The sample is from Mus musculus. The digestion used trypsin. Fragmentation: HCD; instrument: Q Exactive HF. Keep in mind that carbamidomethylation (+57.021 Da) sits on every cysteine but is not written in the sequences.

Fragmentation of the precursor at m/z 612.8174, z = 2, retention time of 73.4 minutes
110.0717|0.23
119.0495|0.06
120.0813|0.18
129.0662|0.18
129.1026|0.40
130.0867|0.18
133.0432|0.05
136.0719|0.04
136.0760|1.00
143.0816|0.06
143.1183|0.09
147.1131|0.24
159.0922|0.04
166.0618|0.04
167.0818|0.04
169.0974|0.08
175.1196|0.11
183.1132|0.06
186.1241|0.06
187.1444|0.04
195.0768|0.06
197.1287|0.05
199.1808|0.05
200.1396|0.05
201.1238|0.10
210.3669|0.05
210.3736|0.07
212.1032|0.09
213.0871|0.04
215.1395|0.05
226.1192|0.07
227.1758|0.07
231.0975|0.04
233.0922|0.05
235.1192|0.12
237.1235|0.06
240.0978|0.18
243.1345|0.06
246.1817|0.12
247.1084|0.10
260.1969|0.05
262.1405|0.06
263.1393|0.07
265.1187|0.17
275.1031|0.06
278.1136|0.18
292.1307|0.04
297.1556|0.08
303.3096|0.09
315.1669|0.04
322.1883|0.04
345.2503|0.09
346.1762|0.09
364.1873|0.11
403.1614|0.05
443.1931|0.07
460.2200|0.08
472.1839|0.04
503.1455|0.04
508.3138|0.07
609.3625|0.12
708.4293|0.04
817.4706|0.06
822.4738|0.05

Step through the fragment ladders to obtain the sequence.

The neutral mass of the precursor (m/z 612.8174, 2+) is 1223.620 Da.

y ions in order from the C-terminus, measured from water plus a proton (19.018):
y1 147.1131: +128.0953 = K
y2 246.1817: +99.0686 = V
y3 345.2503: +99.0686 = V
y4 508.3138: +163.0635 = Y
y5 609.3625: +101.0487 = T
y6 708.4293: +99.0668 = V
y7 822.4738: +114.0445 = N
What remains between the final y ion and the whole peptide (MH+)? 402.15 = an unresolved gap

From the N-terminus, the b series, with one proton (1.007) as its origin:
b 240.0978: +239.0905 = an unresolved gap
b 403.1614: +163.0636 = Y

From these steps alone: [239.0905 Da]YNVTYVVK.

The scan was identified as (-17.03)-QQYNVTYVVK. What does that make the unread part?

(-17.03)-QQ accounts for the 239.0905 gap (calc. 239.091).
Calculated mass 1223.619 Da; observed 1223.620 Da.

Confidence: firm, 99%
Fragment annotation: y1-H2O 129.1026 | y1-NH3 130.0867 | Imm-Y 136.0760 | y1 147.1131 | a2 212.1032 | b2 240.0978 | y2 246.1817 | int NVT-H2O 297.1556 | int NVT 315.1669 | y3 345.2503 | int VTY-H2O 346.1762 | int VTY 364.1873 | b3 403.1614 | y4 508.3138 | y5 609.3625 | y6 708.4293 | y7 822.4738